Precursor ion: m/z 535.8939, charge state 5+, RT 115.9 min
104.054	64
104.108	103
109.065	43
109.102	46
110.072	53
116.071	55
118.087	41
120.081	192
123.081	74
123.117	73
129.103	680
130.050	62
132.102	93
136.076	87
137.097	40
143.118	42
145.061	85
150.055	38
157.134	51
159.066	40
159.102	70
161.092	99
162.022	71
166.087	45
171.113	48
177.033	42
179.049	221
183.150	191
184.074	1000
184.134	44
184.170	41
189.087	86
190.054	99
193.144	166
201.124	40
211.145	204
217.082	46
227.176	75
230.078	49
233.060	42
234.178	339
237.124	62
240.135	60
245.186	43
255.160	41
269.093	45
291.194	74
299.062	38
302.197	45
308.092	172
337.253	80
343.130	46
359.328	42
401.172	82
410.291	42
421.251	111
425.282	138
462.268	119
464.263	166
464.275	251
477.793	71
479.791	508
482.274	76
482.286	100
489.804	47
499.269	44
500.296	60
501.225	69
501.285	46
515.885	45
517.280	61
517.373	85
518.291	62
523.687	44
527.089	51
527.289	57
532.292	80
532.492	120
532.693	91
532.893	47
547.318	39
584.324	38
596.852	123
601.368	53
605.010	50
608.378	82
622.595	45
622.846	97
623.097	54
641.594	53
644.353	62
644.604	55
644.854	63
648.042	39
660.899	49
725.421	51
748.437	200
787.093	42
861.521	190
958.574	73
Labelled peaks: {"y1 +I": 132.102, "y5": 608.378, "y7^2 +LK": 425.282, "y8^2 +E": 489.804, "y9^2 +D": 547.318, "y10^2 +V": 596.852, "y11^2 +K": 660.899, "y12^2 +E": 725.421, "y15^3 +TYV": 605.010, "y20^3": 787.093, "b2 +TS": 189.087, "y2-18": 171.113, "a2": 161.092, "precursor-18^5": 532.292, "precursor-17^5": 532.492, "imm. M": 104.054, "imm. Y": 136.076, "precursor-17^5 isotope": 532.693, "precursor-17^5 2nd isotope": 532.893}
Call: TSKESAMKTYVEKVDELKKKYGI
Assignment confidence: 90%
PTMs: none; Mass error: +3.0 ppm; Cleavages seen: 11 of 22; Protein match: Acyl-CoA-binding protein (Dbi, P31786); Organism: Mus musculus

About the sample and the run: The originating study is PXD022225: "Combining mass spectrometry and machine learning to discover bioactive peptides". Organism: Mus musculus. Recorded for this sample: material: liver; strain: C57BL/KS; genotype: Lepr db/+; health: lean control; time: age 15 weeks. Protease: none. Fragmentation type: HCD.